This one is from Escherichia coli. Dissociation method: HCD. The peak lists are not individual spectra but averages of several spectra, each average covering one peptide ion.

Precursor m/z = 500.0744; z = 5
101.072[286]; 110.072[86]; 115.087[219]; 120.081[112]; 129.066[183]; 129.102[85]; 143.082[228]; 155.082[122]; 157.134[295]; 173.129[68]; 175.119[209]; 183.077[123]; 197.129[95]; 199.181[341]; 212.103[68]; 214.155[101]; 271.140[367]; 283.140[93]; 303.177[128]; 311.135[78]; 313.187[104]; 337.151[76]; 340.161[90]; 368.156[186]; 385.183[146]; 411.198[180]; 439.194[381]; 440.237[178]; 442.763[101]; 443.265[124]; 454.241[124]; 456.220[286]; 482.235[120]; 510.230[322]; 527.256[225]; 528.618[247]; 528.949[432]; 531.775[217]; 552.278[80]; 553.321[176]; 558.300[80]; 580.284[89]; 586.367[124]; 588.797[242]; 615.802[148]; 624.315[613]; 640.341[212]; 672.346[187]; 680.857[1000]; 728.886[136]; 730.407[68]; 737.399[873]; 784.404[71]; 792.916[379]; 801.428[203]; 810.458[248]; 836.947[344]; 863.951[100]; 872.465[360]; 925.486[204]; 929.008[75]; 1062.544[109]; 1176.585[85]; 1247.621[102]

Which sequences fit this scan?
AGAANAALLAAQILANHDKELHQR [very strong]

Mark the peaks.
101.072 a2
110.072 imm(H)
115.087 internal AA-CO
129.066 b2
143.082 internal AA
175.119 y1
271.140 b4
303.177 y2
313.187 internal AQI
368.156 b5-NH3
385.183 b5
439.194 b6-NH3
440.237 y3
454.241 y11 3+
456.220 b6
510.230 b7-NH3
527.256 b7
531.775 y8 2+
553.321 y4
558.300 y14 3+
580.284 y9-NH3 2+
588.797 y9 2+
615.802 y10-NH3 2+
624.315 y10 2+
640.341 b8
672.346 y11-NH3 2+
680.857 y11 2+
728.886 y12-NH3 2+
737.399 y12 2+
792.916 y13-NH3 2+
801.428 y13 2+
810.458 y6
836.947 y14 2+
863.951 y15-NH3 2+
872.465 y15 2+
925.486 y7
929.008 y16 2+
1062.544 y8
1176.585 y9
1247.621 y10

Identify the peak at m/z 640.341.
The ion b8 gives the peak at m/z 640.341; it corresponds to the first 8 residues (AGAANAAL), charge 1+.

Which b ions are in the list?
b2, b4, b5, b6, b7 and b8.

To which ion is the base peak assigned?
The ion y11 2+ gives the peak at m/z 680.857; it corresponds to the last 11 residues (LANHDKELHQR), charge 2+.

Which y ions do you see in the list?
y1, y2, y3, y4, y6, y7, y8, y9, y10, y11, y12, y13, y14, y15 and y16.